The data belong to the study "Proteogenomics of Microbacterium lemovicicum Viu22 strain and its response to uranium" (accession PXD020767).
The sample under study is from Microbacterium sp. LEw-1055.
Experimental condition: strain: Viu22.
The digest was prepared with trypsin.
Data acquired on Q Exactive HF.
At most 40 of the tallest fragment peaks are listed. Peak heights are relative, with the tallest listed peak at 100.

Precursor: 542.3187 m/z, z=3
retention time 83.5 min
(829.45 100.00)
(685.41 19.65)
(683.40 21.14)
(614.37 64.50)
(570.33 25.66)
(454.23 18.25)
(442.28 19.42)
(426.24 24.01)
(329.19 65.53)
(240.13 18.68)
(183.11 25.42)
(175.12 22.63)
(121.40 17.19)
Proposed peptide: QVSGVVLLGSAATLGPR
Estimated probability: 99%
Also possible: nothing close
Monoisotopic mass: 1623.9308 Da | Precursor error: +2.1 ppm | Explained intensity: 81% | Cleavages seen: 8 of 16 | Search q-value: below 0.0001 | Precursor neutral mass: 1623.934 Da
Peak identities: 829.45 -> y9+, 329.19 -> y3+, 614.37 -> y6+, 570.33 -> b6+, 175.12 -> y1+, 683.40 -> b7+, 685.41 -> y7+, 442.28 -> y4+, 454.23 -> b5-NH3+